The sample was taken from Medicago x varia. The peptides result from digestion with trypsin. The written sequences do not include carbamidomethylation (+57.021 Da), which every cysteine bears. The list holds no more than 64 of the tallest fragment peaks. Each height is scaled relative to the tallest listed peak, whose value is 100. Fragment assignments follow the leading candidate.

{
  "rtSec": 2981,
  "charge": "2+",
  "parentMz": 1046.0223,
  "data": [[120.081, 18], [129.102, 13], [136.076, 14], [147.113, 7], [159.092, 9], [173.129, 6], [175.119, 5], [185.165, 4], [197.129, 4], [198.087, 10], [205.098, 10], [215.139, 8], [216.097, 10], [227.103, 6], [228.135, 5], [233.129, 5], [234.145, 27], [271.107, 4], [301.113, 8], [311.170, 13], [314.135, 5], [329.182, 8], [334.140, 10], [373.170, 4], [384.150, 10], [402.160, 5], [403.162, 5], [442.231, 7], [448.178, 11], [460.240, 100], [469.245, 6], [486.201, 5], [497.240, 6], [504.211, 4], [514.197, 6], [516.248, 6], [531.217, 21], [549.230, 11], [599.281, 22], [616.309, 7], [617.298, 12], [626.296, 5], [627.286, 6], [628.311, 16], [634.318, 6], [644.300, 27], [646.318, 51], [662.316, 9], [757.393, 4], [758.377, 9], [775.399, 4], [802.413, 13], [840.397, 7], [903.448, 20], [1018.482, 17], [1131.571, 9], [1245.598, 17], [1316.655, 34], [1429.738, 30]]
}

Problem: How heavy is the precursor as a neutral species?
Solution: The neutral mass is 2090.030 Da, from (m/z − 1.00728) × 2.

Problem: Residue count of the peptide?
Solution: 19 residues.

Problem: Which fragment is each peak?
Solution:
y(1) +K 147.113
y(2) +S 234.145
y(4) +PE 460.240
y(5) +W 646.318
y(7) +GV 802.413
y(8) +T 903.448
y(9) +D 1018.482
y(10) +I 1131.571
y(11) +N 1245.598
y(12) +A 1316.655
y(13) +I 1429.738
b(2) +FG 205.098
b(3) +E 334.140
b(4) +N 448.178
b(5) +T 549.230
b(6) +I 662.316
b(7) +I 775.399
y(1)-H2O 129.102
y(4)-H2O 442.231
y(5)-H2O 628.311
b(5)-H2O 531.217
b(6)-H2O 644.300
b(7)-H2O 757.393
b(7)-NH3 758.377
a(6) 634.318
int(TI-H2O) 197.129
int(NT-H2O) 198.087
int(TI) 215.139
int(NT) 216.097
int(PE) 227.103
int(NI) 228.135
int(GEN) 301.113
int(NTI-H2O) 311.170
int(PES) 314.135
int(NTI) 329.182
int(DTGV) 373.170
int(GENT) 402.160
F immonium 120.081
W immonium 159.092

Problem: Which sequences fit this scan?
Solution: FGENTIIANIDTGVWPESK, probability 99%